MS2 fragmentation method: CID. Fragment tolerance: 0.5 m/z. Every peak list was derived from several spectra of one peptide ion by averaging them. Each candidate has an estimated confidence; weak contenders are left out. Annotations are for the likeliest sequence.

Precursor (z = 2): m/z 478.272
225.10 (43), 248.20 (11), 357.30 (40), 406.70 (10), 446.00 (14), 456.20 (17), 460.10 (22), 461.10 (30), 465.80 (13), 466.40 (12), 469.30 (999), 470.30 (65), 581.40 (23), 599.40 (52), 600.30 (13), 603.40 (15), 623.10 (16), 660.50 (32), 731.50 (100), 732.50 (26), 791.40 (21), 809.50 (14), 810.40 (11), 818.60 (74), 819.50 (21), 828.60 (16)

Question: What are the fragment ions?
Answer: y3 +PIK = 357.30 | y6 +GFV = 660.50 | y7 +A = 731.50 | y8 +S = 818.60 | b2 +HS = 225.10 | b6 = 599.40 | b8 +PI = 809.50 | b6-H2O = 581.40 | b8-H2O = 791.40 | parent-H2O++ = 469.30 | b6 13C = 600.30 | y7 13C = 732.50 | y8 13C = 819.50

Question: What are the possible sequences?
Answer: HSAGFVPIK
Estimated confidence: 99%
Could also be: none in contention

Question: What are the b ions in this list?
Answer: b2, b6 and b8.

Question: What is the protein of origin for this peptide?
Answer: Ribosome biogenesis protein brx1 (brx1, Q9HGL6), residues 34 to 42.

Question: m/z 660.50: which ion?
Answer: Peak at m/z 660.50, assigned y6: the last 6 residues (GFVPIK), charge 1+.